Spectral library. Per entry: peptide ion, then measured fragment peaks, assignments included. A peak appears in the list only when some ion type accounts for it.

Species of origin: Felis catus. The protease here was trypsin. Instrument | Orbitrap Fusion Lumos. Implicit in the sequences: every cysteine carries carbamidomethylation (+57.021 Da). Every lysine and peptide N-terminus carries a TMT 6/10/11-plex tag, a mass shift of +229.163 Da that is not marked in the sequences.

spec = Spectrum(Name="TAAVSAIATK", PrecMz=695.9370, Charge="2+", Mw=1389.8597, msms=[(230.170,1.00,"cleaved tag"),(331.218,0.24,"b1"),(374.261,0.08,"a2"),(376.276,0.49,"y1"),(402.255,0.28,"b2"),(445.297,0.07,"a3"),(473.292,0.51,"b3"),(477.324,0.33,"y2"),(548.361,0.45,"y3"),(572.361,0.42,"b4"),(659.393,0.32,"b5"),(661.445,0.19,"y4"),(686.933,0.23,"p-H2O++"),(702.432,0.09,"a6"),(712.416,0.15,"b6-H2O"),(730.429,0.38,"b6"),(732.481,0.20,"y5"),(819.514,0.51,"y6"),(843.512,0.28,"b7"),(914.552,0.17,"b8"),(918.583,0.23,"y7"),(989.620,0.19,"y8"),(1060.657,0.24,"y9")])
Confidence: 99%

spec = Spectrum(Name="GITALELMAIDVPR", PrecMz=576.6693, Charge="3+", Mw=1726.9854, msms=[(102.055,0.14,"imm(E)"),(104.053,0.07,"imm(M)"),(175.119,0.10,"y1"),(230.170,0.70,"cleaved tag"),(255.145,0.16,"y2-NH3"),(272.172,0.20,"y2"),(371.240,0.30,"y3"),(486.268,0.25,"y4"),(501.323,0.09,"b3"),(544.364,0.07,"a4"),(572.361,0.39,"b4"),(599.351,0.25,"y5"),(670.388,0.43,"y6"),(685.445,0.30,"b5"),(786.488,0.06,"a6"),(801.430,0.24,"y7"),(814.487,1.00,"b6"),(914.510,0.09,"y8"),(927.568,0.20,"b7")])
Confidence: 99%